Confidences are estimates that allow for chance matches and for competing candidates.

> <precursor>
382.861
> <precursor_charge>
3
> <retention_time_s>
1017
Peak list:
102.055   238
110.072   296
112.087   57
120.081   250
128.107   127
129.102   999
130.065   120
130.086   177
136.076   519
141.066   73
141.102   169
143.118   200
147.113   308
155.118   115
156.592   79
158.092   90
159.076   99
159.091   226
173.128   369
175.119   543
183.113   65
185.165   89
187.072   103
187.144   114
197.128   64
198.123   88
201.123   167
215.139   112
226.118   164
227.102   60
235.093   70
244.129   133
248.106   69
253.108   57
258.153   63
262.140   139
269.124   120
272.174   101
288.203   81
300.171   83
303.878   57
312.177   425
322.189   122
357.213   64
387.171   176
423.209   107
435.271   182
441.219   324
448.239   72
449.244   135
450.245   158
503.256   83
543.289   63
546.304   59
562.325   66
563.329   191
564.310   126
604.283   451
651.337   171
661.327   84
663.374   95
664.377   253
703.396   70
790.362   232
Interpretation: N[Deamidated]KIWYEHR
Conf.: secure, 98%
Cleavages seen: 6 of 7 | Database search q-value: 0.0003 | Protein: Isocitrate dehydrogenase [NADP], mitochondrial (IDH2, P48735) | Protein's organism: Homo sapiens | Measured neutral mass: 1145.561 Da | Order not shown by the fragments: N1-K2
Peak labels: immonium E (102.055), immonium H (110.072), immonium R-NH3 (112.087), immonium Y (136.076), y2^2 (156.592), y1-NH3 (158.092), immonium W (159.091), y1 (175.119), b2-H2O (226.118), b2-NH3 (227.102), b2 (244.129), y2 (312.177), b3 (357.213), y5-NH3^2 (387.171), y3-H2O (423.209), y3 (441.219), b4 (543.289), y4 (604.283), y5 (790.362)

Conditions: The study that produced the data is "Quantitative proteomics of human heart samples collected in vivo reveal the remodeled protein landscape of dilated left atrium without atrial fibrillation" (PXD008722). The sample originates from Homo sapiens. Sample conditions: material: right atrium biopsy; clinical group: mitral valve regurgitation; fraction: 9. The protease used was trypsin. Spectra were recorded on Q Exactive using HCD fragmentation.